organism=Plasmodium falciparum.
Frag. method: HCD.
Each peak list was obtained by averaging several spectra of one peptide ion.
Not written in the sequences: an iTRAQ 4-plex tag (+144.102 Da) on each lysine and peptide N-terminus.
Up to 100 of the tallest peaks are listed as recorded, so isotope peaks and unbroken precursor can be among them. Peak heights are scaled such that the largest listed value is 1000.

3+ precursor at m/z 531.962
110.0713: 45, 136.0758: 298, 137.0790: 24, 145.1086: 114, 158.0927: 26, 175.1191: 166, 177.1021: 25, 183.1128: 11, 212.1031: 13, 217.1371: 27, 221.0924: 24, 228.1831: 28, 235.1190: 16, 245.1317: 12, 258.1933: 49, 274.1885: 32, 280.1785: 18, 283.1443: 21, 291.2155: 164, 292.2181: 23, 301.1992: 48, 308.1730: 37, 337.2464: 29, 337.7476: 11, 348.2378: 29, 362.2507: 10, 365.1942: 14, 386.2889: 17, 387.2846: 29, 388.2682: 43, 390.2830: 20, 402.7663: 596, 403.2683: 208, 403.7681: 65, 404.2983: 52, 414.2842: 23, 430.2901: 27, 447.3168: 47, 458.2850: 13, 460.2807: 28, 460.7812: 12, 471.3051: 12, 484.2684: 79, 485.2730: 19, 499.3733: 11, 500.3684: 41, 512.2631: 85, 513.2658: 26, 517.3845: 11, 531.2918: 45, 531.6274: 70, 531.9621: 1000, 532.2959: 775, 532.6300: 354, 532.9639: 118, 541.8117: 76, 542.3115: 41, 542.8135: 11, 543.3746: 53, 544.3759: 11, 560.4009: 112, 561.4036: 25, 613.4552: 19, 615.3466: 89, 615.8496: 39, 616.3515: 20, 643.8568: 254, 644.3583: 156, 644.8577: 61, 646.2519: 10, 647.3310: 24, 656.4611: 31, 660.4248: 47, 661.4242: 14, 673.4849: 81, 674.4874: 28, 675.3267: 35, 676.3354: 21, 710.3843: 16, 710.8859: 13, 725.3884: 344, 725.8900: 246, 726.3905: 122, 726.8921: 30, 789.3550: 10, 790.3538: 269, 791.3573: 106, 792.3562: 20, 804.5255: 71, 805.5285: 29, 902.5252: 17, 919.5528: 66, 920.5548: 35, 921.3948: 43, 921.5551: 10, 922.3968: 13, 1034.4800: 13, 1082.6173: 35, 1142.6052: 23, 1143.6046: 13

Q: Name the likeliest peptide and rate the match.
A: YGFYDMLLKR
ID confidence: very strong, 99%
Lower-ranked matches: n/a

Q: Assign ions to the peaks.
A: 175.1191: y1; 447.3168: y2; 560.4009: y3; 673.4849: y4; 337.2464: y4 2+; 804.5255: y5; 402.7663: y5 2+; 919.5528: y6; 460.2807: y6 2+; 1082.6173: y7; 541.8117: y7 2+; 615.3466: y8 2+; 643.8568: y9 2+; 308.1730: b1; 365.1942: b2; 512.2631: b3; 675.3267: b4; 790.3538: b5; 921.3948: b6; 1034.4800: b7; 710.3843: b9 2+; 158.0927: y1-NH3; 430.2901: y2-NH3; 543.3746: y3-NH3; 656.4611: y4-NH3; 902.5252: y6-NH3; 280.1785: a1; 484.2684: a3; 647.3310: a4; 531.9621: precursor 3+; 217.1371: ML-CO internal; 245.1317: ML internal; 386.2889: LK internal; 499.3733: LLK internal; 136.0758: Y immonium; 145.1086: whole tag; 137.0790: Y immonium M+1; 337.7476: y4 2+ M+1; 403.2683: y5 2+ M+1; 403.7681: y5 2+ M+2; 460.7812: y6 2+ M+1; 485.2730: a3 M+1; 513.2658: b3 M+1; 532.2959: precursor 3+ M+1; 532.6300: precursor 3+ M+2; 532.9639: precursor 3+ M+3; 542.3115: y7 2+ M+1; 542.8135: y7 2+ M+2; 544.3759: y3-NH3 M+1; 561.4036: y3 M+1; 615.8496: y8 2+ M+1; 616.3515: y8 2+ M+2; 644.3583: y9 2+ M+1; 644.8577: y9 2+ M+2; 674.4874: y4 M+1; 676.3354: b4 M+1; 710.8859: b9 2+ M+1; 791.3573: b5 M+1; 792.3562: b5 M+2; 805.5285: y5 M+1; 920.5548: y6 M+1; 921.5551: y6 M+2; 922.3968: b6 M+1